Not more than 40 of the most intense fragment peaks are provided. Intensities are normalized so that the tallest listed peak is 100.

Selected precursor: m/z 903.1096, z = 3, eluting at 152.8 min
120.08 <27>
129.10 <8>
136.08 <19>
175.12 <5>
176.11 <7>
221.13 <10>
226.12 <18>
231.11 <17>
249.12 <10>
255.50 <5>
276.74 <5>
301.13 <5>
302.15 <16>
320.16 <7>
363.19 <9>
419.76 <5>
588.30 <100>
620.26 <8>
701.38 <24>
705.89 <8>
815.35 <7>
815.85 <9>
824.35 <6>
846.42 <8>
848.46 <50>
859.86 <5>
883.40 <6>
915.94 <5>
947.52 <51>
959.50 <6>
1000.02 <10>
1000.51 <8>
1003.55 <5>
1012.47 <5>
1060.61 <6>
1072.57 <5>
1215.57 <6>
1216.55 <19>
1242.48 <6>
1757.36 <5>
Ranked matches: {"FTAFC[Carbamidomethyl]K[Carbamidomethyl]AQGFTEDSIVFLPQTDK": "35%"}
Precursor neutral mass: 2706.307 Da
Annotation:
  363.19 y3
  588.30 y5
  701.38 y6
  848.46 y7
  947.52 y8
  1060.61 y9
  249.12 b2
  320.16 b3
  883.40 b7
  1215.57 b10
  824.35 b14^2
  129.10 y1-H2O
  231.11 b2-H2O
  302.15 b3-H2O
  815.35 b14-H2O^2
  815.85 b14-NH3^2
  221.13 a2
  226.12 int PQ
  120.08 F immonium

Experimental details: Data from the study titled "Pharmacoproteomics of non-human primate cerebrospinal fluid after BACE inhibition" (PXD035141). Organism of origin: Macaca mulatta. Sample details: material: cerebrospinal fluid. Peptides were produced with trypsin as the protease. Fragment spectra were generated by HCD and measured on Q Exactive.